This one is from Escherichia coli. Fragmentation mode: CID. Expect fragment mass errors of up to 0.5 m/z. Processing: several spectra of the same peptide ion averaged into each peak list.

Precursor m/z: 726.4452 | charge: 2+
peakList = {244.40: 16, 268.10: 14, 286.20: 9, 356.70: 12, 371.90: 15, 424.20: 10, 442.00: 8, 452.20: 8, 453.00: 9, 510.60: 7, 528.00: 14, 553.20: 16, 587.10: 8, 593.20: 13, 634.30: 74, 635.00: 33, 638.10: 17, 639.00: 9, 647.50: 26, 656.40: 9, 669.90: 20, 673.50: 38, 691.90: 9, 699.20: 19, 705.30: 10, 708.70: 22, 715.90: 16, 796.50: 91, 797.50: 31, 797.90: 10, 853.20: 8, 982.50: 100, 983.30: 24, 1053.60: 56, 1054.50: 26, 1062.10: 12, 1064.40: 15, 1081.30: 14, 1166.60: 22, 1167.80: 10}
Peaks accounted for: 268.10 b3-H2O; 286.20 b3; 442.00 a5; 452.20 b5-H2O; 634.30 y12^2; 656.40 b7; 669.90 y13^2; 699.20 y6; 796.50 y7; 797.50 y7 iso1; 982.50 y9; 1053.60 y10; 1054.50 y10 iso1; 1166.60 y11
Candidate: IATLAGEPLTLKPK
ID confidence: 0.99
Elemental formula: C67H118N16O19; Monoisotopic mass: 1450.8759 Da; Explained intensity: 55%; Cleavages seen: 7 of 13; Protein's organism: Escherichia coli; Order not fixed by the main ion series: G6-E7, L9-K14